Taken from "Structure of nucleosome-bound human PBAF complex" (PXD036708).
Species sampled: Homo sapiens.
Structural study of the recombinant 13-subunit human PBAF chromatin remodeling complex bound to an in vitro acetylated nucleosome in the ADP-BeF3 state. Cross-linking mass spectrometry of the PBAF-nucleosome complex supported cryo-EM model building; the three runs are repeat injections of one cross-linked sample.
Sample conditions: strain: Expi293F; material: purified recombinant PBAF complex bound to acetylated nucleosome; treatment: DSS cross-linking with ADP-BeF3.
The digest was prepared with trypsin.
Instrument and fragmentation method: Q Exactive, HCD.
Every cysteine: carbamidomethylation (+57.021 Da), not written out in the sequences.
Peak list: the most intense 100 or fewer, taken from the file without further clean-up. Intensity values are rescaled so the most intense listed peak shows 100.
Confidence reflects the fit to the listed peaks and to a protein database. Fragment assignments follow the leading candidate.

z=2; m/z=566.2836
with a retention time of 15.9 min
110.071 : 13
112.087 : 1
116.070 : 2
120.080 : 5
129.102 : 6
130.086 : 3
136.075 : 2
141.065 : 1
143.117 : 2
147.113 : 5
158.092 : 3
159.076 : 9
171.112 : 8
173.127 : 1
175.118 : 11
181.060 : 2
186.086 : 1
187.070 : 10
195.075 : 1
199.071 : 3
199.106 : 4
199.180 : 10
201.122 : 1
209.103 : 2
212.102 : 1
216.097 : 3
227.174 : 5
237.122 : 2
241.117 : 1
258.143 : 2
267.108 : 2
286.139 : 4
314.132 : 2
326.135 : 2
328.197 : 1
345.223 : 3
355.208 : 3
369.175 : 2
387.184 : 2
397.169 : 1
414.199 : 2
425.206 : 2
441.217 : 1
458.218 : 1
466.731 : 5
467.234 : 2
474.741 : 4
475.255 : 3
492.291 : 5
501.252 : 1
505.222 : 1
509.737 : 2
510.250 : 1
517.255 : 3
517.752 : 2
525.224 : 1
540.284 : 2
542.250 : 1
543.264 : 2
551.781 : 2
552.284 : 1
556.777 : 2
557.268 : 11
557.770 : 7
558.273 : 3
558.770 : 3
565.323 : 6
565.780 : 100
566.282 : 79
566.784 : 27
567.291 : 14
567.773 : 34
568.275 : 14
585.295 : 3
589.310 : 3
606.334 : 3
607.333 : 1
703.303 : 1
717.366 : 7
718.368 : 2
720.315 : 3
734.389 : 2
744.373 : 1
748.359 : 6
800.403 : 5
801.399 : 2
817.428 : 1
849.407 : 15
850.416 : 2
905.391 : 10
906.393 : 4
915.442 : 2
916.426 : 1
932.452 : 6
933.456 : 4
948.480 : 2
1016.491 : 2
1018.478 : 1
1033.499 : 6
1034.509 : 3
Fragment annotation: 147.113 y1 +K, 505.222 y4 +DNE, 720.315 y6 +SQ, 905.391 y8 +GQ, 1018.478 y9 +L, 509.737 y9^2+, 227.174 b2 +LL, 129.102 y1-H2O, 130.086 y1-NH3, 258.143 y2-H2O, 199.180 a2, 557.268 precursor-H2O^2+, 566.282 precursor^2+, 557.770 precursor-H2O^2+ iso1, 558.273 precursor-H2O^2+ iso2, 558.770 precursor-H2O^2+ iso3, 566.784 precursor^2+ iso1, 906.393 y8 iso1
Putative peptide: LLGQSQDNEK
Reliability: firm, 99%
Modifications: none
Elemental formula: C46H78N14O19
Calculated mass: 1130.5568 Da
Precursor mass error: -3.6 ppm
Bonds covered: 5 of 9
From protein: Nuclear factor related to kappa-B-binding protein (NFRKB, Q6P4R8)
Precursor neutral mass: 1130.553 Da
Order not fixed by the main ion series: G3-Q4, S5-Q6, D7-E9